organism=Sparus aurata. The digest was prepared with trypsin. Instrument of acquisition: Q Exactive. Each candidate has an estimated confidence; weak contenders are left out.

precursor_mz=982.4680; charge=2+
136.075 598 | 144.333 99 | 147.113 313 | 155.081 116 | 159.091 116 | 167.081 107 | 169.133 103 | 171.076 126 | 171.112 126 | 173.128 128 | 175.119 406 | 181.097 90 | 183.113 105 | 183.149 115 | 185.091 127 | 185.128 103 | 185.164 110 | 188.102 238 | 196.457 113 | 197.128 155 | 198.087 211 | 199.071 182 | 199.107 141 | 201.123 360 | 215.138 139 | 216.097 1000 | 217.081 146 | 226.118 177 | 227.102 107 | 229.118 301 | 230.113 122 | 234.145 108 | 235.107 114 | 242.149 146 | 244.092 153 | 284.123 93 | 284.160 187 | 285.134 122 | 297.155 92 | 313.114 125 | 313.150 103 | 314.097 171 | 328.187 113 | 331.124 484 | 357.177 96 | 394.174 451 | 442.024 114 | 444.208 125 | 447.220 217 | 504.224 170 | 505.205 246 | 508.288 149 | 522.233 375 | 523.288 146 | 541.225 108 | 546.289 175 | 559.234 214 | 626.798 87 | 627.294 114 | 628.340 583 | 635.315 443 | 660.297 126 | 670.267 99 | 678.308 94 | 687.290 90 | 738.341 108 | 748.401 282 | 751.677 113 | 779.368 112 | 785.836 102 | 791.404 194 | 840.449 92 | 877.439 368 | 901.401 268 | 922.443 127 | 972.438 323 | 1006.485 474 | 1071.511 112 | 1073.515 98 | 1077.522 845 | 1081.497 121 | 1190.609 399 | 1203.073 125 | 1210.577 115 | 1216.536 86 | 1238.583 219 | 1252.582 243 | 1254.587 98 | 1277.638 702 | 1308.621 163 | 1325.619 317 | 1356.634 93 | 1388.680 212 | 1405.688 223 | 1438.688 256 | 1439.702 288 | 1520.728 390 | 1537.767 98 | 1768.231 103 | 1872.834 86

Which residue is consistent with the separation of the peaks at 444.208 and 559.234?
With a residue mass of 115.027, aspartate (D) matches the gap of 115.026.

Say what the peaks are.
147.113  y(1)
173.128  int SL-CO
183.113  int SL-H2O
185.128  int LA
188.102  a(2)
198.087  b(2)-H2O
199.071  b(2)-NH3
201.123  int SL
216.097  b(2)
217.081  int TD
229.118  int DL
234.145  y(2)
242.149  int LQ
244.092  int DQ
313.114  b(3)-H2O
314.097  b(3)-NH3
331.124  b(3)
357.177  int LDQ
394.174  y(3)
444.208  b(4)
504.224  y(4)-H2O
505.205  y(4)-NH3
522.233  y(4)
541.225  b(5)-H2O
559.234  b(5)
635.315  y(5)
670.267  b(6)-NH3
687.290  b(6)
748.401  y(6)
877.439  y(7)
1006.485  y(8)
1077.522  y(9)
1190.609  y(10)
1216.536  b(11)
1277.638  y(11)
1388.680  y(12)-NH3
1405.688  y(12)
1520.728  y(13)

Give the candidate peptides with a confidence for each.
NTDLDQSLAEELLQC[+57.0215]SK
Est. probability: 99%

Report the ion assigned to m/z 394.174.
For m/z 394.174, the assignment is y(3): the last 3 residues (CSK), charge 1+.